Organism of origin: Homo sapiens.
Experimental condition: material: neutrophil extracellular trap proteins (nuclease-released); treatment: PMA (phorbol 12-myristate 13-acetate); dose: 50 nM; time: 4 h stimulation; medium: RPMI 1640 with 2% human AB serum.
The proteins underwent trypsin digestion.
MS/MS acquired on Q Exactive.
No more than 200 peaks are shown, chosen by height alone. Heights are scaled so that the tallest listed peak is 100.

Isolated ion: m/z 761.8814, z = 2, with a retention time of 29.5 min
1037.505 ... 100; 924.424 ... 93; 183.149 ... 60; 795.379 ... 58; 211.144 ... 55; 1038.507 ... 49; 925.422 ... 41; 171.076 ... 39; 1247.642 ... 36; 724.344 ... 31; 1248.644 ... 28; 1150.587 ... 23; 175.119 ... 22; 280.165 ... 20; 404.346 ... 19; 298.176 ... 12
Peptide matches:
  STSPLLEAC[Carbamidomethyl]EFLR 99%
Modifications: carbamidomethylation on C9; Theoretical neutral mass: 1521.7497 Da; Intensity explained: 97%; Organism: Homo sapiens; Observed mass: 1521.748 Da; Specificity: one end was not made by the enzyme
Labelled peaks: {"171.076": "b2-H2O+", "175.119": "y1+", "183.149": "int. PL-CO", "211.144": "int. PL", "280.165": "int. SPL-H2O", "298.176": "int. SPL", "724.344": "y5+", "795.379": "y6+", "924.424": "y7+", "925.422": "y7+ M+1", "1037.505": "y8+", "1038.507": "y8+ M+1", "1150.587": "y9+", "1247.642": "y10+", "1248.644": "y10+ M+1"}